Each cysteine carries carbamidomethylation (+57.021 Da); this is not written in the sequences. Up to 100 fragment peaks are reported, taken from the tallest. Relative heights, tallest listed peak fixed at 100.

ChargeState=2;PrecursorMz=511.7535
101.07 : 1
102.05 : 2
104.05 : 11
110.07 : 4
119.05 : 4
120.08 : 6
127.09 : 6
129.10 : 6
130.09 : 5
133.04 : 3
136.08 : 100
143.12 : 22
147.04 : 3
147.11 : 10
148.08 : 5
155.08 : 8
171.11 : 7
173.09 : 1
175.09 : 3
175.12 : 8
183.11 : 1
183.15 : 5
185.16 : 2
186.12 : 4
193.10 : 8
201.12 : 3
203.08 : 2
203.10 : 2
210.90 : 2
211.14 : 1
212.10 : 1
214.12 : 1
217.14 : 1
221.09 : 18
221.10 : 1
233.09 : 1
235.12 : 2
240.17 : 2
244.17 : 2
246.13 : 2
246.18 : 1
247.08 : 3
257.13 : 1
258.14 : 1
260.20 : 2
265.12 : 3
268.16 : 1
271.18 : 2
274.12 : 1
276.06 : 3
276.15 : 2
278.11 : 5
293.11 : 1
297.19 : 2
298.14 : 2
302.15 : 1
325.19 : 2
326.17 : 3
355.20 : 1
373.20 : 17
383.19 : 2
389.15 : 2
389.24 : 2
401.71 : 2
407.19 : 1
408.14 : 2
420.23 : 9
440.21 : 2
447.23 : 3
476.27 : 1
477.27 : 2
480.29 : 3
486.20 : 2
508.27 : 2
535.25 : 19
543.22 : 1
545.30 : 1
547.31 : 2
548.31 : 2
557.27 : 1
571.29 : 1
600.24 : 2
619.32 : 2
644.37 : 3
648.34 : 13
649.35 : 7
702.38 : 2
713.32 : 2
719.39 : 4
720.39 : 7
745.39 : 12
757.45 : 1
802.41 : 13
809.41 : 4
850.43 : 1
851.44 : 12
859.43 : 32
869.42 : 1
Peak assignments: int. GP-CO = 127.09 | y(1)-H2O = 129.10 | y(1)-NH3 = 130.09 | Imm-C(cam) = 133.04 | Imm-Y = 136.08 | y(1) = 147.11 | int. GP = 155.08 | int. PI-CO = 183.15 | a(2) = 193.10 | int. PI = 211.14 | int. GGP = 212.10 | b(2) = 221.09 | int. CI-CO = 246.13 | y(2) = 260.20 | int. GPI = 268.16 | int. CI = 274.12 | int. DC = 276.06 | b(3) = 278.11 | int. GGPI = 325.19 | int. PID = 326.17 | y(6)(2+) = 373.20 | int. GPID = 383.19 | int. IDC = 389.15 | y(7)(2+) = 401.71 | y(3) = 420.23 | int. PIDC = 486.20 | y(4) = 535.25 | y(5) = 648.34 | y(6) = 745.39 | y(7) = 802.41 | y(8) = 859.43
Best match: YGGPIDCIK (confidence 0.99)
Modified residues: only the fixed ones
Molecular formula: C45H71N11O14S
Calculated monoisotopic mass: 1021.4903 Da
Mass error: +2.1 ppm
Matched intensity: 62%
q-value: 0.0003
Protein: Mitochondrial carnitine/acylcarnitine carrier protein-like (LOC116287794, A0A6P8H1T1)
Residues: 164-172
Precursor neutral mass: 1021.492 Da
Residues the ladder does not order: none

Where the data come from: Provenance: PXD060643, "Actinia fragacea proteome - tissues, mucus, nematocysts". The biological source of the sample is Actinia fragacea. Conditions of this sample: material: nematocysts; extract: SDT buffer protein extract, trypsin digest. The enzyme used for digestion was trypsin. MS/MS acquired on Q Exactive HF.